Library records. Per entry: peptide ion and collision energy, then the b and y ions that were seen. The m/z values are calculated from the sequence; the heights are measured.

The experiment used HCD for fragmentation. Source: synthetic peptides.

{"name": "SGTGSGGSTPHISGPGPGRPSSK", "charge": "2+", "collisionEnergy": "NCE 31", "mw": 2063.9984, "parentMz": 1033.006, "mzs": [418.230, 504.205, 591.237, 687.368, 692.285, 728.405, 737.892, 781.408, 809.918, 824.395, 838.429, 881.945, 882.479, 910.456, 926.396, 939.501, 959.954, 960.980, 989.490, 1026.533, 1039.480, 1126.512, 1139.617, 1183.534, 1276.676, 1337.608, 1373.728, 1474.776, 1647.783, 1675.851], "intensities": [24, 5, 5, 32, 8, 17, 8, 4, 10, 11, 17, 9, 37, 15, 46, 46, 14, 16, 6, 100, 38, 17, 36, 11, 16, 5, 97, 6, 8, 5], "annotation": ["y4", "b7", "b8", "y14(2+)", "b9", "y7", "y15(2+)", "y16(2+)", "y17(2+)", "b19(2+)", "y18(2+)", "y19(2+)", "y9", "y20(2+)", "b11", "y10", "b22(2+)", "y21(2+)", "y22(2+)", "y11", "b12", "b13", "y12", "b14", "y13", "b16", "y14", "y15", "b19", "y18"]}

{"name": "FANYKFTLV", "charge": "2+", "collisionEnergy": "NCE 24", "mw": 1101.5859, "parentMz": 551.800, "mzs": [118.086, 219.113, 231.170, 332.218, 333.156, 436.719, 442.747, 493.261, 496.219, 607.381, 624.314, 770.445, 771.382, 872.430, 884.488, 955.525, 985.514], "intensities": [53, 69, 30, 3, 18, 12, 5, 23, 10, 19, 5, 25, 7, 72, 100, 25, 72], "annotation": ["y1", "b2", "y2", "y3", "b3", "b7(2+)", "y7(2+)", "b8(2+)", "b4", "y5", "b5", "y6", "b6", "b7", "y7", "y8", "b8"]}

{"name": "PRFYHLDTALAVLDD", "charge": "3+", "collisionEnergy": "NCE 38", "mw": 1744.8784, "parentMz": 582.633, "mzs": [134.045, 249.072, 254.161, 351.180, 362.156, 407.722, 465.235, 515.759, 551.277, 564.293, 607.819, 643.338, 673.335, 701.352, 814.436, 929.463, 1101.548, 1214.632, 1285.669], "intensities": [23, 36, 2, 6, 4, 5, 31, 45, 100, 4, 42, 34, 2, 9, 4, 5, 9, 2, 4], "annotation": ["y1", "y2", "b2", "b5(2+)", "y3", "b6(2+)", "b7(2+)", "b8(2+)", "b9(2+)", "b4", "b10(2+)", "b11(2+)", "y12(2+)", "b5", "b6", "b7", "b9", "b10", "b11"]}

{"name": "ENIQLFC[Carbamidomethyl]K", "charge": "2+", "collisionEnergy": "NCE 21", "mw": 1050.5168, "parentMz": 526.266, "mzs": [147.113, 244.093, 307.143, 348.181, 357.177, 404.723, 454.212, 461.744, 485.235, 567.296, 598.320, 695.354, 745.388, 808.439, 905.419, 922.482], "intensities": [27, 38, 47, 8, 13, 25, 92, 4, 5, 100, 6, 83, 3, 37, 3, 3], "annotation": ["y1", "b2", "y2", "y5(2+)", "b3", "y6(2+)", "y3", "y7(2+)", "b4", "y4", "b5", "y5", "b6", "y6", "b7", "y7"]}

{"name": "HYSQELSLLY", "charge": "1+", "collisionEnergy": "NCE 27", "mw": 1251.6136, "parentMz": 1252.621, "mzs": [295.165, 301.130, 388.162, 516.220, 645.263, 758.347, 845.379, 865.467, 952.499, 958.463, 1071.547], "intensities": [1, 22, 4, 11, 33, 49, 36, 2, 1, 65, 100], "annotation": ["y2", "b2", "b3", "b4", "b5", "b6", "b7", "y7", "y8", "b8", "b9"]}

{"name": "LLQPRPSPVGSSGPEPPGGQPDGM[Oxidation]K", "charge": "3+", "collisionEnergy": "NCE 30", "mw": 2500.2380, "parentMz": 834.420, "mzs": [147.113, 227.175, 351.170, 355.234, 451.705, 500.232, 563.249, 608.388, 613.280, 641.790, 685.306, 792.473, 805.351, 902.404, 988.594, 999.456, 1045.615, 1132.647, 1219.679, 1225.552, 1276.701, 1502.796], "intensities": [4, 8, 10, 6, 15, 100, 20, 3, 6, 6, 3, 2, 6, 23, 8, 56, 8, 4, 10, 4, 21, 19], "annotation": ["y1", "b2", "y3", "b3", "y9(2+)", "y10(2+)", "y5", "b5", "y12(2+)", "y13(2+)", "y14(2+)", "b7", "y8", "y9", "b9", "y10", "b10", "b11", "b12", "y12", "b13", "b15"]}

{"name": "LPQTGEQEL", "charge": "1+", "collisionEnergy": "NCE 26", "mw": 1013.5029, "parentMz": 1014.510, "mzs": [211.144, 339.203, 389.203, 440.250, 497.272, 626.314, 676.315, 754.373, 804.373, 883.416, 901.426], "intensities": [11, 20, 9, 33, 12, 57, 49, 54, 25, 100, 89], "annotation": ["b2", "b3", "y3", "b4", "b5", "b6", "y6", "b7", "y7", "b8", "y8"]}

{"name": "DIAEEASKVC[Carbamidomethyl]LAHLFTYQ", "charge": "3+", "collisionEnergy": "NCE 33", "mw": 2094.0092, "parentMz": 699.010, "mzs": [147.076, 229.118, 300.155, 310.140, 411.187, 422.706, 429.198, 558.241, 558.256, 608.798, 626.313, 629.278, 644.316, 671.340, 690.361, 712.846, 716.310, 733.877, 769.388, 769.395, 808.399, 833.917, 842.922, 844.405, 879.436, 893.446, 898.438, 933.956, 943.473, 974.977, 992.520, 1103.504, 1152.551], "intensities": [100, 47, 19, 27, 5, 1, 7, 5, 5, 1, 1, 3, 1, 2, 1, 13, 1, 1, 9, 9, 2, 3, 4, 1, 2, 4, 2, 9, 2, 1, 1, 1, 1], "annotation": ["y1", "b2", "b3", "y2", "y3", "b8(2+)", "b4", "b5", "y4", "b11(2+)", "y10(2+)", "b6", "b12(2+)", "y5", "y11(2+)", "b13(2+)", "b7", "y12(2+)", "b14(2+)", "y13(2+)", "y6", "y14(2+)", "b15(2+)", "b8", "y7", "b16(2+)", "y15(2+)", "y16(2+)", "b9", "b17(2+)", "y8", "b10", "y9"]}

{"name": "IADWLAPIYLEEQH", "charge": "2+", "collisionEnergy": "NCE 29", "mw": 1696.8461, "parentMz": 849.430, "mzs": [156.077, 185.128, 284.135, 300.155, 413.178, 486.235, 514.756, 542.221, 550.275, 599.319, 655.305, 670.356, 699.856, 767.409, 818.368, 880.493, 931.452, 1028.505, 1043.556, 1099.542, 1156.640, 1212.626, 1398.705, 1513.732, 1584.769], "intensities": [12, 14, 6, 44, 14, 59, 6, 17, 3, 19, 14, 14, 1, 1, 17, 1, 4, 100, 1, 56, 1, 18, 3, 3, 1], "annotation": ["y1", "b2", "y2", "b3", "y3", "b4", "y8(2+)", "y4", "y9(2+)", "b5", "y5", "b6", "y11(2+)", "b7", "y6", "b8", "y7", "y8", "b9", "y9", "b10", "y10", "y11", "y12", "y13"]}

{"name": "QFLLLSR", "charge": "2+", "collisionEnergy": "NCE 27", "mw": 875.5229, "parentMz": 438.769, "mzs": [175.119, 244.663, 262.151, 276.134, 301.205, 375.235, 389.218, 488.319, 502.302, 601.403, 615.386, 702.419, 748.472], "intensities": [12, 4, 43, 10, 4, 100, 7, 91, 1, 97, 1, 1, 13], "annotation": ["y1", "y4(2+)", "y2", "b2", "y5(2+)", "y3", "b3", "y4", "b4", "y5", "b5", "b6", "y6"]}

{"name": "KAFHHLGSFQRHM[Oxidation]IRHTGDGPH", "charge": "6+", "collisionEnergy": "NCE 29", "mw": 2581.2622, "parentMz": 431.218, "mzs": [127.068, 155.579, 156.077, 242.637, 253.130, 292.127, 310.151, 360.657, 367.708, 396.219, 425.178, 438.707, 477.234, 482.199, 484.267, 495.249, 513.269, 519.920, 568.943, 569.628, 577.299, 597.953, 616.961, 621.326, 621.662, 654.655, 700.342], "intensities": [2, 2, 100, 3, 22, 12, 61, 3, 6, 6, 36, 6, 8, 45, 28, 9, 4, 10, 7, 10, 7, 16, 44, 4, 6, 16, 11], "annotation": ["y2(2+)", "y3(2+)", "y1", "b4(2+)", "y2", "y6(2+)", "y3", "y7(2+)", "b6(2+)", "b7(2+)", "y4", "y8(2+)", "y12(3+)", "y5", "b4", "y9(2+)", "b9(2+)", "y13(3+)", "y14(3+)", "b14(3+)", "b10(2+)", "y15(3+)", "y16(3+)", "b5", "b15(3+)", "y17(3+)", "y18(3+)"]}